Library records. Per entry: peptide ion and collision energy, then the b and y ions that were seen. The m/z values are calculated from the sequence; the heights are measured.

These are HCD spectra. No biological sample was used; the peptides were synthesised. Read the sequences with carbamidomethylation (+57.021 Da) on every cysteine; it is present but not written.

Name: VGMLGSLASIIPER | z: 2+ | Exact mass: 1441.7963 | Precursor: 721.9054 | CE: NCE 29
| M/Z | Height | Ion |
| :--- | :--- | :--- |
| 157.097 | 30 | b2 |
| 175.119 | 77 | y1 |
| 288.138 | 343 | b3 |
| 401.214 | 708 | y3 |
| 401.222 | 708 | b4 |
| 458.243 | 33 | b5 |
| 514.298 | 278 | y4 |
| 545.275 | 29 | b6 |
| 578.340 | 14 | y11++ |
| 627.382 | 135 | y5 |
| 658.359 | 32 | b7 |
| 714.414 | 509 | y6 |
| 729.396 | 31 | b8 |
| 785.452 | 721 | y7 |
| 816.428 | 10 | b9 |
| 898.536 | 318 | y8 |
| 929.512 | 10 | b10 |
| 985.568 | 302 | y9 |
| 1042.589 | 1000 | y10 |
| 1042.597 | 1000 | b11 |
| 1155.673 | 184 | y11 |
| 1286.714 | 12 | y12 |
| 1343.735 | 45 | y13 |

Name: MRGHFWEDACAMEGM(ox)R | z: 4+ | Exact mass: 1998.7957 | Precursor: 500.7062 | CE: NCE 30
| M/Z | Height | Ion |
| :--- | :--- | :--- |
| 175.119 | 182 | y1 |
| 320.133 | 36 | y5++ |
| 379.176 | 378 | y3 |
| 408.192 | 116 | b6++ |
| 472.713 | 253 | b7++ |
| 482.229 | 145 | b4 |
| 508.218 | 722 | y4 |
| 530.227 | 1000 | b8++ |
| 565.745 | 715 | b9++ |
| 629.298 | 171 | b5 |
| 639.259 | 346 | y5 |
| 645.761 | 388 | b10++ |
| 681.279 | 232 | b11++ |
| 710.296 | 125 | y6 |
| 815.377 | 72 | b6 |
| 1130.484 | 110 | b9 |

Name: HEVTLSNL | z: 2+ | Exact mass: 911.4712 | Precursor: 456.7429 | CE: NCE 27
| M/Z | Height | Ion |
| :--- | :--- | :--- |
| 132.102 | 505 | y1 |
| 234.116 | 43 | b4++ |
| 246.145 | 222 | y2 |
| 267.109 | 452 | b2 |
| 290.658 | 16 | b5++ |
| 333.177 | 51 | y3 |
| 334.174 | 123 | b6++ |
| 366.177 | 372 | b3 |
| 467.225 | 1000 | b4 |
| 580.309 | 916 | b5 |
| 667.341 | 374 | b6 |
| 781.384 | 319 | b7 |

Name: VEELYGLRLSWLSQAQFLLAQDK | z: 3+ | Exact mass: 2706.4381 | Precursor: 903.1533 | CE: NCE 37
| M/Z | Height | Ion |
| :--- | :--- | :--- |
| 147.113 | 122 | y1 |
| 229.118 | 1000 | b2 |
| 262.140 | 395 | y2 |
| 358.161 | 596 | b3 |
| 390.198 | 283 | y3 |
| 461.235 | 937 | y4 |
| 471.245 | 81 | b4 |
| 574.320 | 542 | y5 |
| 687.404 | 308 | y6 |
| 834.472 | 308 | y7 |
| 960.515 | 101 | b8 |
| 962.531 | 131 | y8 |
| 1033.568 | 208 | y9 |
| 1037.576 | 40 | y18++ |
| 1073.599 | 41 | b9 |
| 1119.108 | 39 | y19++ |
| 1159.631 | 29 | b20++ |
| 1160.631 | 205 | b10 |
| 1161.626 | 144 | y10 |
| 1248.658 | 180 | y11 |
| 1346.710 | 155 | b11 |
| 1361.742 | 46 | y12 |
| 1459.794 | 97 | b12 |
| 1546.826 | 53 | b13 |
| 1547.822 | 56 | y13 |

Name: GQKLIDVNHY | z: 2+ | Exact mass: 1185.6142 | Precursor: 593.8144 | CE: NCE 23
| M/Z | Height | Ion |
| :--- | :--- | :--- |
| 182.081 | 71 | y1 |
| 186.087 | 349 | b2 |
| 314.182 | 235 | b3 |
| 319.140 | 201 | y2 |
| 427.266 | 599 | b4 |
| 433.183 | 239 | y3 |
| 501.274 | 945 | y8++ |
| 503.277 | 646 | b9++ |
| 532.251 | 382 | y4 |
| 540.350 | 370 | b5 |
| 565.304 | 35 | y9++ |
| 647.278 | 655 | y5 |
| 655.377 | 316 | b6 |
| 754.446 | 142 | b7 |
| 760.362 | 911 | y6 |
| 868.489 | 172 | b8 |
| 873.446 | 1000 | y7 |
| 1001.541 | 420 | y8 |

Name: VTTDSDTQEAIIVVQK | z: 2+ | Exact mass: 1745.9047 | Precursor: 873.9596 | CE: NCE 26
| M/Z | Height | Ion |
| :--- | :--- | :--- |
| 147.113 | 150 | y1 |
| 201.123 | 365 | b2 |
| 275.171 | 500 | y2 |
| 374.240 | 1000 | y3 |
| 417.198 | 176 | b4 |
| 473.308 | 983 | y4 |
| 504.230 | 108 | b5 |
| 586.392 | 896 | y5 |
| 619.257 | 167 | b6 |
| 665.864 | 25 | y12++ |
| 699.476 | 328 | y6 |
| 720.305 | 95 | b7 |
| 770.513 | 516 | y7 |
| 773.902 | 307 | y14++ |
| 824.425 | 181 | y15++ |
| 848.363 | 132 | b8 |
| 899.556 | 591 | y8 |
| 977.406 | 106 | b9 |
| 1027.615 | 469 | y9 |
| 1048.443 | 185 | b10 |
| 1128.662 | 502 | y10 |
| 1161.527 | 317 | b11 |
| 1243.689 | 398 | y11 |
| 1274.611 | 230 | b12 |
| 1330.721 | 481 | y12 |
| 1373.679 | 155 | b13 |
| 1445.748 | 372 | y13 |
| 1472.748 | 24 | b14 |
| 1546.796 | 329 | y14 |

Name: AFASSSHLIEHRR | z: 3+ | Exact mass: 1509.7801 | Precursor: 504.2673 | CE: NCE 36
| M/Z | Height | Ion |
| :--- | :--- | :--- |
| 175.119 | 363 | y1 |
| 219.113 | 250 | b2 |
| 290.150 | 27 | b3 |
| 412.248 | 31 | y6++ |
| 468.279 | 122 | y3 |
| 480.778 | 134 | y7++ |
| 524.294 | 88 | y8++ |
| 567.810 | 157 | y9++ |
| 597.322 | 33 | y4 |
| 611.326 | 496 | y10++ |
| 646.845 | 1000 | y11++ |
| 710.406 | 53 | y5 |
| 720.379 | 75 | y12++ |
| 823.490 | 34 | y6 |